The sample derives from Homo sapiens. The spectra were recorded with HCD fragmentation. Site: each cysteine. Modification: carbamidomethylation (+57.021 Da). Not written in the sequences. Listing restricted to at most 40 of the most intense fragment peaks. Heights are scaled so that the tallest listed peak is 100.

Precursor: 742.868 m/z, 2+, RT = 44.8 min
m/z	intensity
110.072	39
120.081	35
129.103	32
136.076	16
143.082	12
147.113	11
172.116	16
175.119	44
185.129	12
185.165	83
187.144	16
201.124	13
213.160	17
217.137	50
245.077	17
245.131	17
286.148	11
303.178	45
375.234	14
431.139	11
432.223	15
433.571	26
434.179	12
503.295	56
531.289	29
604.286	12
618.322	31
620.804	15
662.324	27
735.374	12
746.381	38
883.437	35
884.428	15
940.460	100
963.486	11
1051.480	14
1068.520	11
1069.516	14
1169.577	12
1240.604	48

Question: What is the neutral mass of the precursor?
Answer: Applying (m/z − 1.00728) × 2 yields 1483.721 Da.

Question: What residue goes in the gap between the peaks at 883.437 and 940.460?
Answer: The match is glycine (G): gap 57.023, residue mass 57.021.

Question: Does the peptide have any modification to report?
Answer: No.

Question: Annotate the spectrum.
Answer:
mz,ion
175.119,y1 +R
375.234,y3 +SI
503.295,y4 +Q
618.322,y5 +D
746.381,y6 +Q
883.437,y7 +H
940.460,y8 +G
1068.520,y9 +Q
1169.577,y10 +T
1240.604,y11 +A
620.804,y11++
245.131,b2 +MI
217.137,a2
185.129,internal-IA
201.124,internal-SI
110.072,Imm-H
1069.516,y9 isotope

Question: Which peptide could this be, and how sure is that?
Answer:
* MIATQGHQDQSIR (0.99)

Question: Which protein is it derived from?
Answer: ATP-dependent RNA helicase DDX19A (DDX19A, Q9NUU7), residues 246 to 258; it is shared, with other genes numbering 1.

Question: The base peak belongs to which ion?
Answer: The peak at m/z 940.460 is assigned to y8, which represents the last 8 residues (GHQDQSIR), charge 1+.